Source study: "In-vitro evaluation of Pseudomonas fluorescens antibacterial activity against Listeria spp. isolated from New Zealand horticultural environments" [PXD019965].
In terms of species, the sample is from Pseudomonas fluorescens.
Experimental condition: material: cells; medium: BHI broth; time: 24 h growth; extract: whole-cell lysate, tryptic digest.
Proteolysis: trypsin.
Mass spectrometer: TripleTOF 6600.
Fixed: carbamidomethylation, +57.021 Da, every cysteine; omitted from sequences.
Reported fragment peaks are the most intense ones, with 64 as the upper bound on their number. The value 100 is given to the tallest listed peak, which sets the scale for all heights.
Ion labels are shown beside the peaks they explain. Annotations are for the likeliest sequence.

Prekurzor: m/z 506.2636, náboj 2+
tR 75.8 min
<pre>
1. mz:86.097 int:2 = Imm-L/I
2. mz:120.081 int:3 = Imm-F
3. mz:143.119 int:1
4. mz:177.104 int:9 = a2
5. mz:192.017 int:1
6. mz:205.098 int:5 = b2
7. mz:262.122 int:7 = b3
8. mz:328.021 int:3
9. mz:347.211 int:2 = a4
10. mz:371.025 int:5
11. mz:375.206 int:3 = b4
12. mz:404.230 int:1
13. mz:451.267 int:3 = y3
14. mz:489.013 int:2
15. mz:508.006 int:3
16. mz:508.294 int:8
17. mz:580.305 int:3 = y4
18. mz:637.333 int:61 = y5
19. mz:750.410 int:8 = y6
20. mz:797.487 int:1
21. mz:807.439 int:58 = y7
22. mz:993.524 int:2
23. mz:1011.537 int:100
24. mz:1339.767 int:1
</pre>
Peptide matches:
1) GFGLGEYLR, high
PTMs: none | Elemental formula: C47H70N12O13 | Mass error: -5.8 ppm | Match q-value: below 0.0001 | Protein match: Ribonuclease 3 (rnc, C3K6Y7) | Precursor neutral mass: 1010.513 Da | Residues the ladder does not order: G1-F2, Y7-R9